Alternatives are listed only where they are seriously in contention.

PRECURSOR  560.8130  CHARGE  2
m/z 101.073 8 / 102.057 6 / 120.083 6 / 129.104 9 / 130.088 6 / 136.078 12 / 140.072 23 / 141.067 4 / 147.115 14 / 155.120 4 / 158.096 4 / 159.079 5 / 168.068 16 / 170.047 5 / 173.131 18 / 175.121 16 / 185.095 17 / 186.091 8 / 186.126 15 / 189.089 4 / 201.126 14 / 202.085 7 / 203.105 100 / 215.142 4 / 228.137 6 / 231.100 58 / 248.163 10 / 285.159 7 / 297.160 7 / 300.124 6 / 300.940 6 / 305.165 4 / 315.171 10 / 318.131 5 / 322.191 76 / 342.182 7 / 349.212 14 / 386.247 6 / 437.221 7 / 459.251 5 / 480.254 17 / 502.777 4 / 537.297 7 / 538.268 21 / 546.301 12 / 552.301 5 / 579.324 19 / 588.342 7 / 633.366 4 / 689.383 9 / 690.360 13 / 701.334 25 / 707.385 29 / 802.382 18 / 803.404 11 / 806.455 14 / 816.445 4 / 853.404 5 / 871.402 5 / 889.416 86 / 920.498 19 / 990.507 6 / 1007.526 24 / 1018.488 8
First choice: LSNVQVMTTK (confident, 99%)
Modifications: none | Elemental formula: C47H85N13O16S | Calculated mass: 1119.5958 Da | Error: +14.0 ppm | Intensity explained: 28% | Termini: one end was not made by the enzyme | Residues whose order the peaks leave open: none
Ions assigned:
mz,ion
707.385,y6
1007.526,y9
920.498,y8
579.324,y5
173.131,a2
480.254,y4
201.126,b2
806.455,y7
147.115,y1
349.212,y3
690.360,y6-NH3
315.171,b3
248.163,y2
129.104,y1-H2O
101.073,Q immonium
342.182,int(NVQ)
297.160,b3-H2O
990.507,y9-NH3
130.088,y1-NH3
552.301,p-NH3++

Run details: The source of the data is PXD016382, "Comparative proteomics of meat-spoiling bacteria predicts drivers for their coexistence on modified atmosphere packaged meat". Sample conditions: material: bacterial cells; medium: meat simulation medium; time: exponential growth phase. The protease used was trypsin. Tandem mass spectra were obtained on Q Exactive HF-X by means of HCD fragmentation.